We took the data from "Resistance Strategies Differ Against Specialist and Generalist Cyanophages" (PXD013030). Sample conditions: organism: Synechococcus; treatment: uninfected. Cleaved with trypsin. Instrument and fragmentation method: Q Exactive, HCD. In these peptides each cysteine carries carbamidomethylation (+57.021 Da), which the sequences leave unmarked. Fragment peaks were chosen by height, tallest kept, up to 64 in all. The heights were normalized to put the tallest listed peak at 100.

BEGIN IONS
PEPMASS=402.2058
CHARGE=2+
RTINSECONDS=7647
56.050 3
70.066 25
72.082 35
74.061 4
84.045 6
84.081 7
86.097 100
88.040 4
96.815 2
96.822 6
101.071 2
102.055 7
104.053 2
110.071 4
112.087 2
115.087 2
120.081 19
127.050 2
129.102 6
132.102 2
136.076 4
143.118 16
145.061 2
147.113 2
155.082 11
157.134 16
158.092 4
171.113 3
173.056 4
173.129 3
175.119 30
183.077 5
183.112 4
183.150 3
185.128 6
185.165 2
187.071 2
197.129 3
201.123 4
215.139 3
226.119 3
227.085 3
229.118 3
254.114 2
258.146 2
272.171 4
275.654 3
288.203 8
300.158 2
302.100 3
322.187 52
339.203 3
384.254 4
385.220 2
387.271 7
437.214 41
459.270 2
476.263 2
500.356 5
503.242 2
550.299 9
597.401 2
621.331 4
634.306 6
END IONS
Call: (pyro)-QAALDFR (0.99)
Modifications: cyclisation to pyroglutamate on the N-terminus
Chemical formula: C36H54N10O11
Theoretical neutral mass: 802.3974 Da
Backbone bonds with an ion: 5 of 6
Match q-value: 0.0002
Precursor neutral mass: 802.397 Da
Order not shown by the fragments: Q1-A2
What each peak is: a1 (84.045); immonium L/I (86.097); immonium D (88.040); immonium Q (101.071); immonium R-17 (112.087); immonium F (120.081); a2 (155.082); AL-28 internal (157.134); y1-17 (158.092); y1 (175.119); b2 (183.077); AL internal (185.128); LD-28 internal (201.123); a3 (226.119); LD internal (229.118); b3 (254.114); y4(2+) (275.654); ALD internal (300.158); y2 (322.187); y3 (437.214); y4 (550.299); y5 (621.331)